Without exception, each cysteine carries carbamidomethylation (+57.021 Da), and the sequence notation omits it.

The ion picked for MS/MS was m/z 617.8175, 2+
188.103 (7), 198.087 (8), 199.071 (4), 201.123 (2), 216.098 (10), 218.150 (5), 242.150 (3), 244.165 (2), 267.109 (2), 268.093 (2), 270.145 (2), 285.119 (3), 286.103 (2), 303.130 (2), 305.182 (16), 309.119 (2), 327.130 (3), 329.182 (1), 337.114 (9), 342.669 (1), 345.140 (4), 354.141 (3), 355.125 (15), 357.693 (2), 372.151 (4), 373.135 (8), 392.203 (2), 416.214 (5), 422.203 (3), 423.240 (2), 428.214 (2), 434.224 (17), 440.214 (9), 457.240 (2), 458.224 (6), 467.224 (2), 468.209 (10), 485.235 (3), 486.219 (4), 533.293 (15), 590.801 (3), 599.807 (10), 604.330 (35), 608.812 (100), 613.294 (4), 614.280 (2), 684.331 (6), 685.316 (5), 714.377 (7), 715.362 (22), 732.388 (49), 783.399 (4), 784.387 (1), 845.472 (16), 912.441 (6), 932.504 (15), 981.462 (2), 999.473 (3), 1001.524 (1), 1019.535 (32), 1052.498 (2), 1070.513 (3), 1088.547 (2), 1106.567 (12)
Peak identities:
y2 +AK	218.15
y3 +S	305.18
y4 +E	434.22
y5 +V	533.29
y6 +A	604.33
y7 +Q	732.39
y8 +I	845.47
y8^2	423.24
y9 +S	932.50
y10 +S	1019.54
y11 +S	1106.57
b2 +QS	216.10
b3 +S	303.13
y2-NH3	201.12
y4-H2O	416.21
y7-H2O	714.38
y7-NH3	715.36
y7-H2O^2	357.69
y10-H2O	1001.52
b2-H2O	198.09
b2-NH3	199.07
b3-H2O	285.12
b3-NH3	286.10
b4-H2O	372.15
b4-NH3	373.14
b5-H2O	485.24
b5-NH3	486.22
b6-H2O	613.29
b6-NH3	614.28
b7-H2O	684.33
b7-NH3	685.32
b8-H2O	783.40
b8-NH3	784.39
b9-H2O	912.44
b10-H2O	999.47
b11-H2O	1070.51
a2	188.10
precursor-H2O^2	608.81
internal IQ	242.15
internal SIQ	329.18
internal QAVE	428.21
Sequence: QSSSIQAVESAK (confident, 99%)
Modifications: none
Molecular formula: C50H87N15O21
Monoisotopic mass: 1233.6201 Da
Precursor mass error: +0.3 ppm
Intensity explained: 82%
Backbone bonds with an ion: 10 of 11
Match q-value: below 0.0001
Protein match: MICOS complex subunit MIC60 (CTHT_0073820, G0SHY5)
Species: Chaetomium thermophilum
Precursor neutral mass: 1233.620 Da
Stretches of unproven order: A11-K12

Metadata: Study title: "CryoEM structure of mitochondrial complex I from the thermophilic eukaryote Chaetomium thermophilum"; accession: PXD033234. Organism of origin: Thermochaetoides thermophila. Recorded for this sample: material: purified mitochondrial complex I. The peptides come from proteins digested with trypsin. Fragmentation by HCD; spectra measured on Orbitrap Fusion Lumos.